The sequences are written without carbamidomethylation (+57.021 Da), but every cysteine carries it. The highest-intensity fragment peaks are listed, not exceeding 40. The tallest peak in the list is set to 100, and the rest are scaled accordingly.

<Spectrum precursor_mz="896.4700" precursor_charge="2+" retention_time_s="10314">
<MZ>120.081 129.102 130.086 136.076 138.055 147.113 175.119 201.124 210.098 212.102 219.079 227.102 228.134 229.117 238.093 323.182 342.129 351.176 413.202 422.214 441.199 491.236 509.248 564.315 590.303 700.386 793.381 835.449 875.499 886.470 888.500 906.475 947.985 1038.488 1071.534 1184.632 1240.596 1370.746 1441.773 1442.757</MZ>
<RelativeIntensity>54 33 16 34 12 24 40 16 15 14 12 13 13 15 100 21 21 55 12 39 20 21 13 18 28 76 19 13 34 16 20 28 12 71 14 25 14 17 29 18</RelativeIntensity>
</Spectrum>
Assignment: (carb)-GHIASVLNAWPEDVIK
Confidence: very strong, 99%
Modified residues: carbamylation on the N-terminus
Calculated mass: 1790.9315 Da
Protein match: NADP-dependent malic enzyme (ME1, P48163)
Measured neutral mass: 1790.925 Da
Order taken from the database: G1-H2, P11-I15
Fragment ions:
  147.113 y1 +K
  700.386 y6
  886.470 y7 +W
  1071.534 y9 +NA
  1184.632 y10 +L
  1370.746 y12 +SV
  1441.773 y13 +A
  238.093 b2 +(carb)-GH
  351.176 b3 +I
  422.214 b4 +A
  509.248 b5 +S
  835.449 b8 +VLN
  906.475 b9 +A
  129.102 y1-H2O
  130.086 y1-NH3
  491.236 b5-H2O
  590.303 b6-H2O
  210.098 a2
  323.182 a3
  227.102 PE internal
  228.134 LN internal
  342.129 PED internal
  441.199 PEDV internal

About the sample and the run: The material is from Homo sapiens. Digestion of the proteins employed trypsin. Fragmentation was carried out by HCD.